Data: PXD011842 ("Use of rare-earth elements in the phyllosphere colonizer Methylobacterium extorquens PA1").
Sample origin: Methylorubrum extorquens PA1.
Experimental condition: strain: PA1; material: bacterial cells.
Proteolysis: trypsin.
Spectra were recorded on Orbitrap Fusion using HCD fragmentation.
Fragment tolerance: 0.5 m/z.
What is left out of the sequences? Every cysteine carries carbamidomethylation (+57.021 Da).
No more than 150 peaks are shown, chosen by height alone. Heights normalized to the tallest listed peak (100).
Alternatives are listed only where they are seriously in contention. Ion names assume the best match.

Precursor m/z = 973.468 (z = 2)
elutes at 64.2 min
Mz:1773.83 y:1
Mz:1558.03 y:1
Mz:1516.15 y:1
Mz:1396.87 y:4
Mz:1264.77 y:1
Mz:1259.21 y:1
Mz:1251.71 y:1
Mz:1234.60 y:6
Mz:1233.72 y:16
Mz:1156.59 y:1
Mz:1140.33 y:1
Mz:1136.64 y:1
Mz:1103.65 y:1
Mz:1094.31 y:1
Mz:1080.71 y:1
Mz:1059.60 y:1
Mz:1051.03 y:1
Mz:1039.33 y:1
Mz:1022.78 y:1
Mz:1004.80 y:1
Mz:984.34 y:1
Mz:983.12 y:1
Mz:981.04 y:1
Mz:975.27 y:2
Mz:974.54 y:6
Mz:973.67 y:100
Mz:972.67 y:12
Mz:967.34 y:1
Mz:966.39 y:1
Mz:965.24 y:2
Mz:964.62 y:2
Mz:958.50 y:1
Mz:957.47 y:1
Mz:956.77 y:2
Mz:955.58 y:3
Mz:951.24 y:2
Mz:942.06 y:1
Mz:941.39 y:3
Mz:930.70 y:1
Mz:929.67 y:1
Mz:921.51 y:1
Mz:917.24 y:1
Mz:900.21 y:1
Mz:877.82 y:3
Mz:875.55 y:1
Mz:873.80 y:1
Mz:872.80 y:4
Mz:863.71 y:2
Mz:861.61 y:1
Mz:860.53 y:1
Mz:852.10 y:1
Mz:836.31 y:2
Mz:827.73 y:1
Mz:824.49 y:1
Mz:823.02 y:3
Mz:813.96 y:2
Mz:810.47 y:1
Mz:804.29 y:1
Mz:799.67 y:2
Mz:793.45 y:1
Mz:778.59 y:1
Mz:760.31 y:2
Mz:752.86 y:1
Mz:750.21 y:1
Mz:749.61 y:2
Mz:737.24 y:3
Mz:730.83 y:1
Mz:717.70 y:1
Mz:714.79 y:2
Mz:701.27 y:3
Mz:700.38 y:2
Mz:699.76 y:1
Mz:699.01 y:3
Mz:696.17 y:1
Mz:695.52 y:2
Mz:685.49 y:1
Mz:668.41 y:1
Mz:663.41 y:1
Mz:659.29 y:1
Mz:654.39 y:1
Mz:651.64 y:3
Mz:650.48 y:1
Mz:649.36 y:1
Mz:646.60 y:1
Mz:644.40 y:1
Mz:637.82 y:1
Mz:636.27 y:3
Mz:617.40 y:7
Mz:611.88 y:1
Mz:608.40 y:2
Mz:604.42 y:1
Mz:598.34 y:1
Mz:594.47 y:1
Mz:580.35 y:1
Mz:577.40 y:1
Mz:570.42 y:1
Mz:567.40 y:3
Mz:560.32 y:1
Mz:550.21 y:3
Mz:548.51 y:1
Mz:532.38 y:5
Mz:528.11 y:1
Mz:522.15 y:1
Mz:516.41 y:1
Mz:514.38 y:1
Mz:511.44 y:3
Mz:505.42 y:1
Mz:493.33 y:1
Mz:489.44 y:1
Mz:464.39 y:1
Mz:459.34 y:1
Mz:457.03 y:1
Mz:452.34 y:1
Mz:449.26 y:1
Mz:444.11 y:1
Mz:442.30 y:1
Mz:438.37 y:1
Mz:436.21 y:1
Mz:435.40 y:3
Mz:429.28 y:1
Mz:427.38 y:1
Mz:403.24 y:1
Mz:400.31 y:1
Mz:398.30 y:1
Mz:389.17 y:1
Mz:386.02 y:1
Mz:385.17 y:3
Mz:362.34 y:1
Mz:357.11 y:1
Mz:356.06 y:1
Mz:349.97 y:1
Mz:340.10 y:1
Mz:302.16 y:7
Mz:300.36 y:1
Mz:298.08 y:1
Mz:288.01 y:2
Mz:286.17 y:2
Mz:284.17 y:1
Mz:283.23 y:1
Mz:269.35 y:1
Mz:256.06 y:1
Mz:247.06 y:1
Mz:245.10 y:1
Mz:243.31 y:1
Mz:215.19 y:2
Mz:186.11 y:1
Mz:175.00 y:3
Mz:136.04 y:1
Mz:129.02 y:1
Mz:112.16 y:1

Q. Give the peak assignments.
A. imm. Y (136.04); b3-H2O (284.17); y2 (288.01); b3 (302.16); y3 (435.40); y3 isotope (436.21); b4 (449.26); y8++ (511.44); y10++ (617.40); a6 (685.49); b6-H2O (695.52); y12++ (749.61); b7 (810.47); y13++ (823.02); y14-H2O++ (863.71); y14++ (872.80); y7-H2O (875.55); precursor-H2O++ (964.62); y9 (1136.64); y10 (1233.72); y10 isotope (1234.60); b11-H2O (1264.77)

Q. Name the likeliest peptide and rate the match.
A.
- SDVFTYPDQTKNDFLR, probability 99%

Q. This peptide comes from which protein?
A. TonB-dependent receptor (BK022_10100, A0A1S1P1B2), residues 287 to 302; it is shared, with other genes numbering 2.